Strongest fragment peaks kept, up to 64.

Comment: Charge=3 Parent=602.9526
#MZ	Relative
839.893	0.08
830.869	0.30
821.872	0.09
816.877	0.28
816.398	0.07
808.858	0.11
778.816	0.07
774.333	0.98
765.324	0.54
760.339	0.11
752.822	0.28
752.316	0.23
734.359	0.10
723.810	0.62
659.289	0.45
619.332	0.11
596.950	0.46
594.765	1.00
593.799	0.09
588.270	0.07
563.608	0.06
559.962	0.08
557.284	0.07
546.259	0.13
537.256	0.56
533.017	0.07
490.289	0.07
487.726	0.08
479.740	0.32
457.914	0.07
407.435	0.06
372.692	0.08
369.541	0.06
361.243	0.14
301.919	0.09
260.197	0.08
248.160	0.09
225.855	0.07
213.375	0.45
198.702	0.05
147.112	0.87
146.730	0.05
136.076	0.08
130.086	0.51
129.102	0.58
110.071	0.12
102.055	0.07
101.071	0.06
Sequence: RGETSGRVDDN[Deamidated]EETIK
Certainty: firm
Runners-up: none close
Calculated mass: 1805.8391 Da; Bonds covered: 9 of 15; Source protein: Adenylate kinase isoenzyme 1 (Ak1, Q9R0Y5); Order not shown by the fragments: R1-G6, V8-D9
Labelled peaks: 102.055 [E immonium] | 129.102 [y1-H2O] | 130.086 [y1-NH3] | 147.112 [y1] | 260.197 [y2] | 361.243 [y3] | 372.692 [b7²⁺] | 479.740 [b9²⁺] | 490.289 [y4] | 537.256 [b10²⁺] | 588.270 [b6] | 594.765 [b11²⁺] | 596.950 [p-H2O³⁺] | 619.332 [y5] | 659.289 [b12²⁺] | 723.810 [b13²⁺] | 734.359 [y6] | 765.324 [b14-H2O²⁺] | 774.333 [b14²⁺] | 816.877 [y15-H2O²⁺] | 821.872 [b15-H2O²⁺] | 830.869 [b15²⁺]

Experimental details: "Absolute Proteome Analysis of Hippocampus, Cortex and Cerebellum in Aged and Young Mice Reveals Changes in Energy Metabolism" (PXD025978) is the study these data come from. The analysed material came from Mus musculus. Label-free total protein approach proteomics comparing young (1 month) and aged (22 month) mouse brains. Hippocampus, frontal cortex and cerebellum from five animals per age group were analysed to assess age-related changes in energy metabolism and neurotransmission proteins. Conditions of this sample: strain: C57BL/10J; extract: SDS lysate, MED FASP LysC and trypsin digest. Proteins were subjected to digestion with trypsin. The peptide ions were fragmented by HCD; the mass spectrometer was Q Exactive HF.